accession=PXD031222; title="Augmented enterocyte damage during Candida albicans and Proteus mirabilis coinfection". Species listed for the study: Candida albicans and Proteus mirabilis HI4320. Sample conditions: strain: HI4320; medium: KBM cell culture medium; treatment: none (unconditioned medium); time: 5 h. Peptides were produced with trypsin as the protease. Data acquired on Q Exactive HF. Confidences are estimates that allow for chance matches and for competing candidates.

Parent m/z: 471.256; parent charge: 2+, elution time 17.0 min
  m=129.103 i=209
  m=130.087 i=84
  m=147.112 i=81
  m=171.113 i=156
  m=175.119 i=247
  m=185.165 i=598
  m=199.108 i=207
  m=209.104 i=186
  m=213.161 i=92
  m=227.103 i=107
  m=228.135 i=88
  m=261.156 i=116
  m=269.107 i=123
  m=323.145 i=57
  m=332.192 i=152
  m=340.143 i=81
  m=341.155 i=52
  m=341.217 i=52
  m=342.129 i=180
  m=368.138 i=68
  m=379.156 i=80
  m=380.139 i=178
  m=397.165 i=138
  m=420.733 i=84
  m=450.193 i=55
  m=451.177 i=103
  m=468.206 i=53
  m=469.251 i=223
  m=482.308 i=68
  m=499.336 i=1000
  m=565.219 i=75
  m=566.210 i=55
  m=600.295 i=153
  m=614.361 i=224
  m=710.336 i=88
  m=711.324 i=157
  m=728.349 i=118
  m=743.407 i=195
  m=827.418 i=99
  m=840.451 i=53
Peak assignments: 499.336 (y4) | 175.119 (y1) | 614.361 (y5) | 199.108 (b2) | 743.407 (y6) | 342.129 (int PED) | 171.113 (a2) | 420.733 (y7^2+) | 482.308 (y4-17) | 840.451 (y7)
Matches: {"TPEDPVKR": "95%"}
Mods: none
Calculated mass: 940.4978 Da
Matched intensity: 39%
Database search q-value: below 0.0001
From protein: ECA polysaccharide chain length modulation protein (wzzE, B4F1V8)
Residues: 313-320
Measured neutral mass: 940.497 Da
Another precursor seems to contribute: IVQMHANK (2+), giving 147.112 (y1) | 213.161 (b2) | 261.156 (y2) | 332.192 (y3) | 341.217 (b3) | 469.251 (y4) | 600.295 (y5) | 728.349 (y6) | 827.418 (y7)